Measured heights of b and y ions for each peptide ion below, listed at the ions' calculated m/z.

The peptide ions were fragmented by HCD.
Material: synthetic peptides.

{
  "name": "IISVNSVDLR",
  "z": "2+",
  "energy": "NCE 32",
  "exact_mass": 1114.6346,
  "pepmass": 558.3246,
  "ions": [[175.119, 3, "y1"], [227.175, 19, "b2"], [288.203, 25, "y2"], [314.207, 6, "b3"], [403.230, 3, "y3"], [502.298, 2, "y4"], [589.330, 7, "y5"], [703.373, 26, "y6"], [802.442, 11, "y7"], [889.474, 100, "y8"], [1002.558, 7, "y9"]]
}

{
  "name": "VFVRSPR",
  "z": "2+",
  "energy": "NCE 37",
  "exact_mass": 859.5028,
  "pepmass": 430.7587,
  "ions": [[175.119, 83, "y1"], [247.144, 100, "b2"], [258.156, 10, "y4++"], [272.172, 37, "y2"], [307.690, 29, "y5++"], [346.213, 5, "b3"], [359.204, 63, "y3"], [381.224, 46, "y6++"], [502.314, 29, "b4"], [515.305, 7, "y4"], [589.346, 15, "b5"], [614.373, 12, "y5"], [686.398, 10, "b6"], [761.442, 10, "y6"]]
}

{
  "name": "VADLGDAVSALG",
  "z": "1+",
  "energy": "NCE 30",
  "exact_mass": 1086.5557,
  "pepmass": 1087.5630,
  "ions": [[171.113, 15, "b2"], [189.123, 4, "y2"], [286.140, 77, "b3"], [347.193, 4, "y4"], [399.224, 15, "b4"], [456.245, 48, "b5"], [571.272, 56, "b6"], [642.309, 100, "b7"], [741.378, 31, "b8"], [828.410, 10, "b9"], [899.447, 8, "b10"]]
}

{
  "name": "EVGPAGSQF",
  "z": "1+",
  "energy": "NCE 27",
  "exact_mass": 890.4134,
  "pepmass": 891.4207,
  "ions": [[286.140, 1, "b3"], [294.145, 10, "y2"], [381.177, 4, "y3"], [438.198, 7, "y4"], [454.230, 9, "b5"], [509.235, 2, "y5"], [511.251, 12, "b6"], [598.283, 14, "b7"], [606.288, 48, "y6"], [663.310, 100, "y7"], [726.342, 14, "b8"], [762.378, 3, "y8"]]
}

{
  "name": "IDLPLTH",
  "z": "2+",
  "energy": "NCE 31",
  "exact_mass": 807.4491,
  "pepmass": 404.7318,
  "ions": [[156.077, 88, "y1"], [229.118, 62, "b2"], [234.134, 13, "y4++"], [257.124, 100, "y2"], [370.208, 13, "y3"], [467.261, 100, "y4"], [580.345, 21, "y5"], [695.372, 21, "y6"]]
}

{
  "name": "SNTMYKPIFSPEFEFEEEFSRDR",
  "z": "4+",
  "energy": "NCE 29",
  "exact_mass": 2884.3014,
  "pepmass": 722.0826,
  "ions": [[175.119, 13, "y1"], [202.082, 32, "b2"], [303.130, 16, "b3"], [434.170, 2, "b4"], [469.720, 4, "y7++"], [533.279, 3, "y4"], [534.241, 5, "y8++"], [572.922, 57, "y13+++"], [597.234, 3, "b5"], [601.932, 9, "y14+++"], [607.775, 15, "y9++"], [672.297, 12, "y10++"], [680.347, 3, "y5"], [721.001, 7, "y17+++"], [745.831, 49, "y11++"], [763.699, 9, "y18+++"], [810.352, 27, "y12++"], [858.879, 100, "y13++"], [861.734, 2, "y20+++"], [895.416, 14, "y21+++"], [902.395, 35, "y14++"], [935.466, 7, "b8"], [938.433, 2, "y7"], [975.929, 24, "y15++"], [1080.997, 62, "y17++"], [1145.045, 2, "y18++"], [1169.566, 5, "b10"]]
}

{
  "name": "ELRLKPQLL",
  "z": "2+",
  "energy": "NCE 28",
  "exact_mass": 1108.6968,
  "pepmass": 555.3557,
  "ions": [[132.102, 38, "y1"], [245.186, 50, "y2"], [433.266, 12, "b7++"], [434.292, 12, "y7++"], [470.297, 50, "y4"], [489.808, 100, "b8++"], [490.834, 62, "y8++"], [640.414, 75, "b5"]]
}

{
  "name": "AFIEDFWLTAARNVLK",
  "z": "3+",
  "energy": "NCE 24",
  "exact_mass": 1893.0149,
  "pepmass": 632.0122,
  "ions": [[147.113, 2, "y1"], [219.113, 48, "b2"], [260.197, 2, "y2"], [332.197, 9, "b3"], [436.769, 1, "y8++"], [461.239, 2, "b4"], [493.311, 2, "y9++"], [586.351, 5, "y10++"], [659.885, 8, "y11++"], [717.399, 26, "y12++"], [781.920, 73, "y13++"], [838.462, 100, "y14++"], [872.531, 2, "y8"], [911.996, 3, "y15++"]]
}

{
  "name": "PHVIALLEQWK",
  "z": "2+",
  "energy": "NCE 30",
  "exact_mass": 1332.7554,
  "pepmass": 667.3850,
  "ions": [[147.113, 8, "y1"], [235.119, 100, "b2"], [333.192, 10, "y2"], [334.187, 25, "b3"], [437.263, 3, "b8++"], [447.271, 6, "b4"], [461.251, 6, "y3"], [518.309, 8, "b5"], [590.293, 8, "y4"], [618.859, 27, "y10++"], [631.393, 9, "b6"], [703.377, 9, "y5"], [744.477, 6, "b7"], [816.461, 9, "y6"], [873.519, 4, "b8"], [887.499, 25, "y7"], [1000.583, 42, "y8"], [1001.578, 26, "b9"], [1099.651, 45, "y9"]]
}